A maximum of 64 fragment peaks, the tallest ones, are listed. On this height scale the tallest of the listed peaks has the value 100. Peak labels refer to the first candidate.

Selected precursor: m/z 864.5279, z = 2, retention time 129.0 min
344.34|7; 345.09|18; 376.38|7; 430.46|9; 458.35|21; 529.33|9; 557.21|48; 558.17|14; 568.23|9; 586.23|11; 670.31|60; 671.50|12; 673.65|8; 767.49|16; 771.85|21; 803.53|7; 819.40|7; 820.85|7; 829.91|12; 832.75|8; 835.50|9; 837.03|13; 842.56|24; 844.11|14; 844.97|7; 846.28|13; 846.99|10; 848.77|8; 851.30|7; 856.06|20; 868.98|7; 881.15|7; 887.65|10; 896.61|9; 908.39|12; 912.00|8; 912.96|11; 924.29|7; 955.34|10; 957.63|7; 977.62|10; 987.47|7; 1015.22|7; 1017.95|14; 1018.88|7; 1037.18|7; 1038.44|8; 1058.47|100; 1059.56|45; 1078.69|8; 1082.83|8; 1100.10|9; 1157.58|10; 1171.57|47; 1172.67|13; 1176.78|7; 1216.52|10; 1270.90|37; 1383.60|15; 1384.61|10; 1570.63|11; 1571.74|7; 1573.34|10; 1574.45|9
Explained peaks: 345.09 [b1], 529.33 [a3], 557.21 [b3], 586.23 [y11++], 670.31 [b4], 671.50 [b4 M+1], 767.49 [b5], 1058.47 [y10], 1059.56 [y10 M+1], 1171.57 [y11], 1172.67 [y11 M+1], 1270.90 [y12]
Best candidate: [TMT6plex]-DLVLPVVTSSTIVR, 90%
Mods: a TMT 6/10/11-plex tag on the N-terminus
Theoretical neutral mass: 1727.0396 Da
Protein's organism: Mus musculus
Neutral mass: 1727.041 Da
Order not fixed by the main ion series: V6-R14

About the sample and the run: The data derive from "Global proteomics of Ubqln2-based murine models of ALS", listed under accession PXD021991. Species listed for the study: Homo sapiens and Mus musculus. The study asks how loss or mutation of the proteasome shuttle UBQLN2, linked to familial ALS/FTD, changes the proteome of mouse neural tissue. This dataset is one TMT10-plex of hippocampus from Ubqln2 knockout and wild-type littermate male mice. It was split into 12 high-pH reversed-phase fractions, each analysed by SPS-MS3. Sample details: material: hippocampus; tmt channels: Ubqln2 knockout and wild type littermates mixed; method: TMT10-plex SPS-MS3, Orbitrap Fusion; fraction: 2. The proteins underwent trypsin digestion. For these spectra the fragmentation method was CID. Low-resolution MS/MS; allow 0.5 m/z on fragment masses.